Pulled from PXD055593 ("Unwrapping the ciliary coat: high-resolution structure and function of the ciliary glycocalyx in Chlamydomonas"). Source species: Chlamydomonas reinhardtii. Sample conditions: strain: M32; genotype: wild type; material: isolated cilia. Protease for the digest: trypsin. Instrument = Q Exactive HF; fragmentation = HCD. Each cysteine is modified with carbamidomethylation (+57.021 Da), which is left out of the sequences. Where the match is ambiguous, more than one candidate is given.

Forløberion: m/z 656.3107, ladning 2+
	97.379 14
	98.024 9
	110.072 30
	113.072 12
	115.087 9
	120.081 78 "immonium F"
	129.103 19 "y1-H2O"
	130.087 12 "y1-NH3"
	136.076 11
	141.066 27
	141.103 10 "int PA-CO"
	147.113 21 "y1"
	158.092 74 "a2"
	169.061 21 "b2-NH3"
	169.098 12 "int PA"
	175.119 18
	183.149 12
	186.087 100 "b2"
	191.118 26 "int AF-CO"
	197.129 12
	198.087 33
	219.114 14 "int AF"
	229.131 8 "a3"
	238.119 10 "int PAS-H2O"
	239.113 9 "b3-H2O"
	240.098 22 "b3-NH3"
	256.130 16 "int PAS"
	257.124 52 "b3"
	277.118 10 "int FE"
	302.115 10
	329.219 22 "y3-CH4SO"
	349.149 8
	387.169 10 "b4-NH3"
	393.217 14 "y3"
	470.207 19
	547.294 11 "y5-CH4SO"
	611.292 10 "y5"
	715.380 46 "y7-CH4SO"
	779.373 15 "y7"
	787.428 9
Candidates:
  NAAFEPASMM(ox)VK (85%)
  NAAFEPASM(ox)MVK (10%)
The site of the modification is ambiguous.
Formula: C56H90N14O18S2; Monoisotopic mass: 1310.5999 Da; Error: +5.3 ppm; Bonds covered: 6 of 11; Measured neutral mass: 1310.607 Da; Peptide ends: one end was not made by the enzyme; Order not fixed by the main ion series: N1-A2, F4-E5, P6-A7, S8-M9, M10-V11